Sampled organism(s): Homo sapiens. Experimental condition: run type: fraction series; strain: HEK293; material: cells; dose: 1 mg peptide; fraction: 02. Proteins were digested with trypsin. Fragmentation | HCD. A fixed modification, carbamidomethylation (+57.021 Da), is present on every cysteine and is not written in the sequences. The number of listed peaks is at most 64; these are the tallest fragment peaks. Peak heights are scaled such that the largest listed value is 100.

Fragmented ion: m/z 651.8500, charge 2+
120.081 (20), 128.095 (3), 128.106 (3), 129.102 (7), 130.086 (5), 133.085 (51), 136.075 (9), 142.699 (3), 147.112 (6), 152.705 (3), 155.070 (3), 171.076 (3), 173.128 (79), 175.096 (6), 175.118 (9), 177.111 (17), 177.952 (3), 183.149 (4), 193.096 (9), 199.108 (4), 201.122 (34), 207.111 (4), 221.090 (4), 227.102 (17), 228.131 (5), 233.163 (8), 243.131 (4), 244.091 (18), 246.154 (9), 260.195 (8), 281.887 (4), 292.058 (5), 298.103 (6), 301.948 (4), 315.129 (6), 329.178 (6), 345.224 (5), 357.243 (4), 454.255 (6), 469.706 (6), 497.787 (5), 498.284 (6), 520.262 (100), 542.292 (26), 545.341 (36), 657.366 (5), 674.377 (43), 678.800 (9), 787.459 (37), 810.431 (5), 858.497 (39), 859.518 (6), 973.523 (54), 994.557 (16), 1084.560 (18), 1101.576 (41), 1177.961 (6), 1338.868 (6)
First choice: TVQDALESLVAR with an M+1 precursor (0.90)
Explained intensity: 54%
Organism: Homo sapiens
Precursor neutral mass: 1301.685 Da (M+1 peak)
Residues whose order the peaks leave open: T1-V2, S8-L9
Peak annotations:
120.081 20 ?
128.095 3 ?
128.106 3 ?
129.102 7 ?
130.086 5 ?
133.085 51 ?
136.075 9 ?
142.699 3 ?
147.112 6 ?
152.705 3 ?
155.070 3 ?
171.076 3 ?
173.128 79 a(2)
175.096 6 ?
175.118 9 y(1)
177.111 17 ?
177.952 3 ?
183.149 4 ?
193.096 9 ?
199.108 4 ?
201.122 34 b(2)
207.111 4 ?
221.090 4 ?
227.102 17 ?
228.131 5 VQ internal
233.163 8 ?
243.131 4 LE internal
244.091 18 QD internal
246.154 9 y(2)
260.195 8 ?
281.887 4 ?
292.058 5 ?
298.103 6 ?
301.948 4 ?
315.129 6 QDA internal
329.178 6 b(3)
345.224 5 y(3)
357.243 4 ?
454.255 6 ?
469.706 6 ?
497.787 5 ?
498.284 6 ?
520.262 100 ?
542.292 26 y(10)-H2O++
545.341 36 y(5)
657.366 5 ?
674.377 43 y(6)
678.800 9 ?
787.459 37 y(7)
810.431 5 ?
858.497 39 y(8)
859.518 6 ?
973.523 54 y(9)
994.557 16 ?
1084.560 18 y(10)-NH3
1101.576 41 y(10)
1177.961 6 ?
1338.868 6 ?